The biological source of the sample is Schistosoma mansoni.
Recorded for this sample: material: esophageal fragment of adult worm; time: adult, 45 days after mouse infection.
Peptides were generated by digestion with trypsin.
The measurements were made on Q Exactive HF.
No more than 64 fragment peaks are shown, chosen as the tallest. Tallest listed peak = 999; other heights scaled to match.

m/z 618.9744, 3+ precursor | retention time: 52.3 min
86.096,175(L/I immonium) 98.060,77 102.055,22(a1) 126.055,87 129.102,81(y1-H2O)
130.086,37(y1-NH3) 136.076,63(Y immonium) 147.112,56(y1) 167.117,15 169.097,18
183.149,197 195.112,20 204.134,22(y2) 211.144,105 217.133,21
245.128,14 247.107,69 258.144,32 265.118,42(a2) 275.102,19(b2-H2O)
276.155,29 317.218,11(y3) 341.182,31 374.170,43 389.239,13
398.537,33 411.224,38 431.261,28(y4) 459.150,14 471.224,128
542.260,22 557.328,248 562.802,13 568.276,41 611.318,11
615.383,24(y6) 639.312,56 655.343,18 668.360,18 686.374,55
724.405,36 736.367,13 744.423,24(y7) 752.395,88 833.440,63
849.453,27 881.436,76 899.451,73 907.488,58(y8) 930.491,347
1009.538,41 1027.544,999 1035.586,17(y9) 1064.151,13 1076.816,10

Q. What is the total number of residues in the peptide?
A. The peptide is 16 residues long.

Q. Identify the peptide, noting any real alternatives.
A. EYSDLPDKYEALNLGK - 0.99
Another precursor seems to contribute: LPPPFEPAIEK (2+), giving b2 211.144, y2 276.155, y3 389.239, y5 557.328, y6 686.374, y7 833.440, b8 849.453, y8 930.491, y9 1027.544